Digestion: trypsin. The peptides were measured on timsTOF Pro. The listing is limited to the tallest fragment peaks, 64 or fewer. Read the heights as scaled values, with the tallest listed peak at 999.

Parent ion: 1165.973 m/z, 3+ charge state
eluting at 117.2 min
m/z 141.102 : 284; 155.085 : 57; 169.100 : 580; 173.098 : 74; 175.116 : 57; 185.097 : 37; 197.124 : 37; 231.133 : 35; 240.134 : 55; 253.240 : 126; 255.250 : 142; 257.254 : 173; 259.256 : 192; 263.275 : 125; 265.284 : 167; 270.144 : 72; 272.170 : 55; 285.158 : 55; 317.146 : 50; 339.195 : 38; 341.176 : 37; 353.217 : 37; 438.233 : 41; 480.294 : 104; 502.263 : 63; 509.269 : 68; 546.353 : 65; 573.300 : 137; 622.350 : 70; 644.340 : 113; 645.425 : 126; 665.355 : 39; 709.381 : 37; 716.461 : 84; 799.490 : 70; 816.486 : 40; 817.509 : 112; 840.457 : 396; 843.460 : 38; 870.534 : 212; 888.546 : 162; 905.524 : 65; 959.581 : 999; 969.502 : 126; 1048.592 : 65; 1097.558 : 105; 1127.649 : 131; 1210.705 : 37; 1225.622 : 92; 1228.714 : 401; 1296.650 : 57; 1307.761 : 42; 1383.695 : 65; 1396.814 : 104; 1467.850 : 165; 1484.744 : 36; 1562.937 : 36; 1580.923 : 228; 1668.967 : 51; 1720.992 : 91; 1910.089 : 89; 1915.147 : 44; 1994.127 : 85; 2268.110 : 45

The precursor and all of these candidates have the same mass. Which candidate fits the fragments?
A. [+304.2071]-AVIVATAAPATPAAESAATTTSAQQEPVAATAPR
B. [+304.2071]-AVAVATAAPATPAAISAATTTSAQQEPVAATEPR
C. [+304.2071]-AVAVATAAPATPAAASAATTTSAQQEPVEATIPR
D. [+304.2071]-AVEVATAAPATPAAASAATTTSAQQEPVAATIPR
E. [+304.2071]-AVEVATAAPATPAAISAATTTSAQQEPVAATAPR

B, sequence [+304.2071]-AVAVATAAPATPAAISAATTTSAQQEPVAATEPR. Number of matched b and y ions: 2 for A, 23 for B, 12 for C, 2 for D and 2 for E.

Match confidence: 90%
Peak annotations: 959.58 b8, 1228.71 b11, 840.46 y8, 1580.92 b15, 870.53 b7-H2O, 1467.85 b14, 888.55 b7, 573.30 y5, 645.43 b4, 969.50 y9, 644.34 y6, 817.51 b6, 1097.56 y10, 1396.81 b13, 1225.62 y11, 1720.99 b17-H2O, 1994.13 b20-H2O, 716.46 b5, 270.14 internal PAT, 799.49 b6-H2O, 509.27 internal PATPAA, 546.35 b3, 1383.70 y13, 502.26 y4, 175.12 y1, 1296.65 y12, 240.13 internal AAP, 272.17 y2, 2268.11 y23, 1307.76 b12-H2O, 438.23 internal PATPA, 1210.71 b11-H2O, 353.22 internal PAAI, 1562.94 b15-H2O, 1484.74 y14